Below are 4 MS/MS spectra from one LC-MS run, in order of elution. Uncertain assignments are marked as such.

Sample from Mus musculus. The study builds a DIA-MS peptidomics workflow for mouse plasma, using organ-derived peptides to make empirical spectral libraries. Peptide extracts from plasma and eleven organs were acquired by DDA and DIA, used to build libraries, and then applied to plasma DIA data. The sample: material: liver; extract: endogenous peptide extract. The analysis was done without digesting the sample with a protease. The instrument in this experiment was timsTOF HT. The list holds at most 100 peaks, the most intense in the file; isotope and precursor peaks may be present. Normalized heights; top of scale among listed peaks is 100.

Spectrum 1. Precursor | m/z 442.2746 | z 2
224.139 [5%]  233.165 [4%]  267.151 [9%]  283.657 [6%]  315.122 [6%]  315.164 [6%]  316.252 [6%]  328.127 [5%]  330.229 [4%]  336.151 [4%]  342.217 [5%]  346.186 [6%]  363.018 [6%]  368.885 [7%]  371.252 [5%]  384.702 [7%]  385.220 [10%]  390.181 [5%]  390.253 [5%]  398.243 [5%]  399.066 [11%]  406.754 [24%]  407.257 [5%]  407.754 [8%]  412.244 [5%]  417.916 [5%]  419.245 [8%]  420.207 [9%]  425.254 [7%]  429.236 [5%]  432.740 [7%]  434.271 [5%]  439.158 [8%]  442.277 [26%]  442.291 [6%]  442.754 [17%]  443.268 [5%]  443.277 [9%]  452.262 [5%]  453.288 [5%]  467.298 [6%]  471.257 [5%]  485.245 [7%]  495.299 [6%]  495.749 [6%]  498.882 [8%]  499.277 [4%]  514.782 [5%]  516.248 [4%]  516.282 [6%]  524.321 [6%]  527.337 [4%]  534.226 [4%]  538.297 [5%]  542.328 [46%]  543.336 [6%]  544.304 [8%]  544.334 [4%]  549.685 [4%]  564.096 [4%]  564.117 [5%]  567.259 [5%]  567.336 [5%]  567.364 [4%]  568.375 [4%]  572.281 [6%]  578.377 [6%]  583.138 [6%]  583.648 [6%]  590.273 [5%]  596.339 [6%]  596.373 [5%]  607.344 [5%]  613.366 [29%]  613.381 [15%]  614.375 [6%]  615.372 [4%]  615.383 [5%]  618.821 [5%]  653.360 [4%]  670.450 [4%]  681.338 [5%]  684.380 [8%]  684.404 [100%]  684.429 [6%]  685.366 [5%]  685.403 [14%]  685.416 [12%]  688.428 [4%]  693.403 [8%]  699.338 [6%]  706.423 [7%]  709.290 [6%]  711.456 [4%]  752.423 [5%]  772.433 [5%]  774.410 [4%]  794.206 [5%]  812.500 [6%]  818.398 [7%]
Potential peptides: {"AKAAGKGPLA": "90%"}
Mass error: +6.7 ppm | Measured neutral mass: 882.535 Da
Identified fragments: b4 (342.217); y9-NH3²⁺ (398.243); y9²⁺ (406.754); y9²⁺ isotope (407.257); b6 (527.337); y6 (542.328); y6 isotope (543.336); y7-NH3 (596.339); y7 (613.366); y7 isotope (614.375); y8 (684.404); y8 isotope (685.403); y9 (812.500)

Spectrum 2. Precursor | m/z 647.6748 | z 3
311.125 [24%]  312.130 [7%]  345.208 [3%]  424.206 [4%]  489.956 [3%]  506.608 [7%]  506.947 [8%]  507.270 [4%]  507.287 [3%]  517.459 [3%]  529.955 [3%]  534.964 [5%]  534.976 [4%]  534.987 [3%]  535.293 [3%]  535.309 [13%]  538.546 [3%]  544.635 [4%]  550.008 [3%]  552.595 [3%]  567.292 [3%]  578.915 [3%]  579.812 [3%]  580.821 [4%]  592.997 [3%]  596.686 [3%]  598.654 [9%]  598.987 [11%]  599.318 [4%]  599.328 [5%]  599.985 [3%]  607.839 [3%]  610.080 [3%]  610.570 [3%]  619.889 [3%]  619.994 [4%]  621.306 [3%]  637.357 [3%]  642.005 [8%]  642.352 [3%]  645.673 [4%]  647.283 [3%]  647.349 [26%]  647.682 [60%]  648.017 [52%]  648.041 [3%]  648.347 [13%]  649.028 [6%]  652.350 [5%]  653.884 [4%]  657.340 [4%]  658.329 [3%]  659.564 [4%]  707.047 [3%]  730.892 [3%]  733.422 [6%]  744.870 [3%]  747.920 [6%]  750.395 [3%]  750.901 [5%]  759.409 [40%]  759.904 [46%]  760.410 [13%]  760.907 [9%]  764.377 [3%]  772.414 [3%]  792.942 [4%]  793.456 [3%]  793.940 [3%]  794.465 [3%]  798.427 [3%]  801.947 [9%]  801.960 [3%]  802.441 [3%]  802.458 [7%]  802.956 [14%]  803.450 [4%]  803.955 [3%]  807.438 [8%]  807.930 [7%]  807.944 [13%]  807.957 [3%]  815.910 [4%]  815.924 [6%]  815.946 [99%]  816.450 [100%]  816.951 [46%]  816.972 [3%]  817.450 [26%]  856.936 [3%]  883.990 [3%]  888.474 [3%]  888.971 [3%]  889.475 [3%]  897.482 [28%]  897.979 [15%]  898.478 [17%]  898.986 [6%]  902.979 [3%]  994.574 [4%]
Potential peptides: {"HPKTKAFIAHGGTNGIYE": "55%", "something unlisted": "45%"}
Measured neutral mass: 1940.003 Da
Identified fragments: y2 (311.125); y2 isotope (312.130); b3-H2O (345.208); y3 (424.206); precursor-NH3³⁺ (642.005); b14²⁺ (730.892); b15-H2O²⁺ (750.395); b15-NH3²⁺ (750.901); b15²⁺ (759.409); b16-NH3²⁺ (807.438); b16-NH3²⁺ isotope (807.944); b16²⁺ (815.946); b16²⁺ isotope (816.450); b16²⁺ 2nd isotope (816.951); b16²⁺ 3rd isotope (817.450); b17-H2O²⁺ (888.474); b17-H2O²⁺ isotope (888.971); b17-H2O²⁺ 2nd isotope (889.475); b17²⁺ (897.482); b17²⁺ isotope (897.979); b17²⁺ 2nd isotope (898.478); b17²⁺ 3rd isotope (898.986); b9 (994.574)

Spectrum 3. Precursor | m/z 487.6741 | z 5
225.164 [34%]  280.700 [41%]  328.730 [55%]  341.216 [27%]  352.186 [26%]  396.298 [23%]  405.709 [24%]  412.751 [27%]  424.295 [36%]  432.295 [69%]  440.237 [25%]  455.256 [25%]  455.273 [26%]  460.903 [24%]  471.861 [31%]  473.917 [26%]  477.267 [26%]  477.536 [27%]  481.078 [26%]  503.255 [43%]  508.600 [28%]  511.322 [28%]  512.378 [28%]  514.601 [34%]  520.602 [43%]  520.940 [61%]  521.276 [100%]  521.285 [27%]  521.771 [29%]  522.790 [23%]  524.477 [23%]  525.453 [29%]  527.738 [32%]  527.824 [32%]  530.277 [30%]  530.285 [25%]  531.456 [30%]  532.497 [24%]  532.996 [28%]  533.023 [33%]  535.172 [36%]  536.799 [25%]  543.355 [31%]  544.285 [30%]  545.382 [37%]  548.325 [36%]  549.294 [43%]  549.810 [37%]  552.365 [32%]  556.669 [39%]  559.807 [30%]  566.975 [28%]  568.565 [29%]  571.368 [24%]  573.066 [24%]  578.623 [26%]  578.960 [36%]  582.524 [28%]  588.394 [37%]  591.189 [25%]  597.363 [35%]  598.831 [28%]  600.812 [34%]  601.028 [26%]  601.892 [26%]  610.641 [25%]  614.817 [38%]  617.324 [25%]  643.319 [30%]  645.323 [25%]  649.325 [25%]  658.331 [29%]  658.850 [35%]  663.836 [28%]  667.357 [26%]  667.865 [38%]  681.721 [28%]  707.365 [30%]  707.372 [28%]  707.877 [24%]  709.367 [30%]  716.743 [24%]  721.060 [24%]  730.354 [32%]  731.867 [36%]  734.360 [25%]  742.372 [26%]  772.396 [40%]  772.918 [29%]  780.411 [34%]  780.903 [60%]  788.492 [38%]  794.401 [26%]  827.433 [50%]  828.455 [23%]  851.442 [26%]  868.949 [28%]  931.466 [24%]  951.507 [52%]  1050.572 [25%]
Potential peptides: {"KIKAFLSSPEHVNRPINGNGKQ": "90%"}
Mass error: +4.1 ppm | Measured neutral mass: 2433.334 Da
Identified fragments: b2-NH3 (225.164); y8-NH3²⁺ (405.709); b4-NH3 (424.295); y5 (503.255); y14³⁺ (520.602); y14³⁺ isotope (520.940); y14³⁺ 2nd isotope (521.276); y10²⁺ (549.294); b5-NH3 (571.368); y16³⁺ (578.623); y16³⁺ isotope (578.960); b5 (588.394); y11²⁺ (598.831); y12-NH3²⁺ (658.850); y12²⁺ (667.357); y12²⁺ isotope (667.865); y13²⁺ (731.867); y14²⁺ (780.411); b7 (788.492); y8 (827.433)

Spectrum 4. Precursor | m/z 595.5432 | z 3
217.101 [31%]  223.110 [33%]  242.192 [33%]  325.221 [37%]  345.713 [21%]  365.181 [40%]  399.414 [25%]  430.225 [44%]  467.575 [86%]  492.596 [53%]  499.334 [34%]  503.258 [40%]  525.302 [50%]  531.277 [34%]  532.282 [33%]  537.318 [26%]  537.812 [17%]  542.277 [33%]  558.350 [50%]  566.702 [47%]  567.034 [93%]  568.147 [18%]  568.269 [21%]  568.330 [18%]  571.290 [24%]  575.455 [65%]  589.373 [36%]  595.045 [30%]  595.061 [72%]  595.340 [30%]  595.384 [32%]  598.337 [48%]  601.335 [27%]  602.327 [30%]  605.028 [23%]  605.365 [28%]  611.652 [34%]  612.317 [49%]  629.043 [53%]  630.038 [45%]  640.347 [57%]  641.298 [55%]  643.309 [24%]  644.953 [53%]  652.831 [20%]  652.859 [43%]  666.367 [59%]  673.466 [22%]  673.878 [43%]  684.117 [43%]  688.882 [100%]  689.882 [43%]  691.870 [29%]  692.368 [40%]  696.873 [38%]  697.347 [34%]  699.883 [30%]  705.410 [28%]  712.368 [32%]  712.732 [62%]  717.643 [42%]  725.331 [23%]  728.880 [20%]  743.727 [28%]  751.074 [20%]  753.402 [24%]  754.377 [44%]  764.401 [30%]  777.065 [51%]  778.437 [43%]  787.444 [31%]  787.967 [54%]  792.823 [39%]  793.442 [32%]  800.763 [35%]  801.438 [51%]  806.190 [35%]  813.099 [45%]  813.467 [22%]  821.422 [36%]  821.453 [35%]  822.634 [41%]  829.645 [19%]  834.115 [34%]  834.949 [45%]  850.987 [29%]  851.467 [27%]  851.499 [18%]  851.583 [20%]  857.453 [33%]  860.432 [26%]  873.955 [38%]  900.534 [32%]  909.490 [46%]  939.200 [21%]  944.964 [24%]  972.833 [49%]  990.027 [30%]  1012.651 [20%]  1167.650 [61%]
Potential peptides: no confident match
Measured neutral mass: 1783.608 Da